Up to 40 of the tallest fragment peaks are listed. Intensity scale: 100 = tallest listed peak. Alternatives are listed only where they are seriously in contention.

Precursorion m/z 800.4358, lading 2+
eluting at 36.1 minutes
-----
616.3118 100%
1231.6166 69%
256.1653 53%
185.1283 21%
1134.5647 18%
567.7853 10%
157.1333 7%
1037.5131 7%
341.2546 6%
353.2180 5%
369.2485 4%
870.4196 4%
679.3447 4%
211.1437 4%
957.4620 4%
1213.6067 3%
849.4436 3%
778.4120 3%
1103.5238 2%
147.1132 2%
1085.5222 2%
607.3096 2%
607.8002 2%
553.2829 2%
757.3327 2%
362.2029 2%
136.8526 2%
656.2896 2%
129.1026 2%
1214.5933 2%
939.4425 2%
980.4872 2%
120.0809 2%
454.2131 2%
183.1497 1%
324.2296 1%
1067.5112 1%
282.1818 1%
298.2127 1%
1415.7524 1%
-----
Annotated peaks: y1-H2O = 129.10, y1 = 147.11, a2 = 157.13, int LP-CO = 183.15, b2 = 185.13, int LP = 211.14, b3 = 256.17, int ALP = 282.18, int LAL = 298.21, a4 = 341.25, y3 = 362.20, b4 = 369.25, int PPGMA = 454.21, int PPGMAV = 553.28, y11^2+ = 567.79, y12-H2O^2+ = 607.31, y12-NH3^2+ = 607.80, y12^2+ = 616.31, y6 = 679.34, y7 = 778.41, y8 = 849.44, y9 = 980.49, y10 = 1037.51, y11 = 1134.56, y12-H2O = 1213.61, y12-NH3 = 1214.59, y12 = 1231.62
Likeliest peptide: ALALPPGMAVCTLSQK
Assignment confidence: confident
Mods: none
Chemical formula: C70H122N18O20S2
Theoretical neutral mass: 1598.8524 Da
Error: +2.9 ppm
Bond coverage: 11 of 15
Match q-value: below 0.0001

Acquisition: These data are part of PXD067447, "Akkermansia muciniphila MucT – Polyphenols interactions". The material is from Akkermansia muciniphila ATCC BAA-835. The sample: strain: MucT (ATCC BAA-835); material: cells; medium: basal medium; treatment: vehicle control; time: 21 h. Enzyme: trypsin. Instrument used: Orbitrap Exploris 480. Fragmentation used: HCD.